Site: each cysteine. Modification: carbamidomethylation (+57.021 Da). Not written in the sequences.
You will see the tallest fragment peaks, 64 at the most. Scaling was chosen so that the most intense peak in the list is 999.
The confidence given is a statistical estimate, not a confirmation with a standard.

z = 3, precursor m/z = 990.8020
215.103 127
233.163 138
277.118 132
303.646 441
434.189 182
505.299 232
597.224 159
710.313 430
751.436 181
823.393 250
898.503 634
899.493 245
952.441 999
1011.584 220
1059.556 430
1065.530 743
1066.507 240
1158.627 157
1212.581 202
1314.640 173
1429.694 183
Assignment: DHNTELLELFEAEDGDMIFFVTGSLK
Assignment confidence: very likely
Next best: -
Mass error: -5.5 ppm
Explained intensity: 67%
Measured neutral mass: 2969.384 Da
Order not shown by the fragments: D1-E5, E11-E13, D14-M17, F20-V21, T22-K26
Annotation:
215.103 127 none
233.163 138 none
277.118 132 internal FE
303.646 441 none
434.189 182 none
505.299 232 y(5)
597.224 159 b(5)
710.313 430 b(6)
751.436 181 y(7)
823.393 250 b(7)
898.503 634 y(8)
899.493 245 none
952.441 999 b(8)
1011.584 220 y(9)
1059.556 430 none
1065.530 743 b(9)
1066.507 240 none
1158.627 157 none
1212.581 202 b(10)
1314.640 173 none
1429.694 183 y(13)

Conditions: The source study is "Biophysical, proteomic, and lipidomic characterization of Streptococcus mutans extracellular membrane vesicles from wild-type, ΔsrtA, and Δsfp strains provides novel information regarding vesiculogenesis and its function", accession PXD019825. Biological source: Streptococcus mutans serotype C. Experimental condition: material: cytoplasmic membrane; medium: Terleckyj defined medium; genotype: sfp deletion. Proteolysis: trypsin. Instrument = Q Exactive HF.